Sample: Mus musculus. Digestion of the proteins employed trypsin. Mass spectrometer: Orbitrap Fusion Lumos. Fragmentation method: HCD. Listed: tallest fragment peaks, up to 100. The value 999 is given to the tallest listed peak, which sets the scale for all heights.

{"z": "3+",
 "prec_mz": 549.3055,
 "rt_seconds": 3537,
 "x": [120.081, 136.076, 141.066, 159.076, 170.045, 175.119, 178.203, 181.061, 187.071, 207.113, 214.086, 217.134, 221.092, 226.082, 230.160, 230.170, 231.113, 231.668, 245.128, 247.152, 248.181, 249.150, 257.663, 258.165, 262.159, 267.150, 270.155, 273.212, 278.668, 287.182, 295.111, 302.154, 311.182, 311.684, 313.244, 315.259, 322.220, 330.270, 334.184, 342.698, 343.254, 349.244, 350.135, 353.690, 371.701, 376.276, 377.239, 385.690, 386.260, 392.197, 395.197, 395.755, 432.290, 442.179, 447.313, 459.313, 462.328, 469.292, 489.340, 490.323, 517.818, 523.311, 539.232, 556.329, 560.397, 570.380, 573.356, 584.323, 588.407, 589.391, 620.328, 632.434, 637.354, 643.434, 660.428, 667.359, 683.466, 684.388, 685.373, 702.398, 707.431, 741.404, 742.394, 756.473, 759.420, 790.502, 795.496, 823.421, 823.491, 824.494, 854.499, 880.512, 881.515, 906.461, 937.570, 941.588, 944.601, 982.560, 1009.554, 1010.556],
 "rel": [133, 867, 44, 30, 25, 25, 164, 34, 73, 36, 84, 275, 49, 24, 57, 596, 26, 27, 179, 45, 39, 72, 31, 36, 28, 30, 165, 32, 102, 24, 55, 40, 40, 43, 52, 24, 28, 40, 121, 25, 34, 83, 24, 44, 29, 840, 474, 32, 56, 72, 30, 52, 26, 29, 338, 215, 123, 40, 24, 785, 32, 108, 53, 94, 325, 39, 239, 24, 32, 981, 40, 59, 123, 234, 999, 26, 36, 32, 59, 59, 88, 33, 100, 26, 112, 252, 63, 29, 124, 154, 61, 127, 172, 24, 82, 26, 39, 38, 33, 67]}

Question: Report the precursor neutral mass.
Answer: (m/z − 1.00728) × 3 = 1644.895 Da.

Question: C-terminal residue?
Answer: That is lysine (K).

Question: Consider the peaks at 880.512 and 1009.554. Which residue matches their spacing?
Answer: The interval measures 129.042 and matches glutamate (E), residue mass 129.043.

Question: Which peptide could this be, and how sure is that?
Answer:
* (tmt)-FIVAYGENM(ox)K(tmt) 99%

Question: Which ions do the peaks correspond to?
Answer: 660.428 is b4 | 589.391 is b3 | 136.076 is immonium Y | 376.276 is y1 | 490.323 is b2 | 230.170 is whole tag | 377.239 is b1 | 573.356 is y3-CH4SO | 459.313 is y2-CH4SO | 120.081 is immonium F | 880.512 is b6 | 823.491 is b5 | 462.328 is a2 | 637.354 is y3 | 759.420 is y5-CH4SO | 523.311 is y2 | 349.244 is a1 | 187.071 is internal GE | 795.496 is a5 | 632.434 is a4 | 702.398 is y4-CH4SO | 230.160 is y2-CH4SO^2 | 221.092 is internal YG | 620.328 is y3-NH3 | 1009.554 is b7 | 159.076 is internal GE-CO | 823.421 is y5 | 262.159 is y2^2 | 350.135 is internal YGE

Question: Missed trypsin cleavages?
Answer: No.

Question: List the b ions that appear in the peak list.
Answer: b1, b2, b3, b4, b5, b6 and b7.

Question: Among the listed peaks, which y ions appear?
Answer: y1, y2, y3 and y5.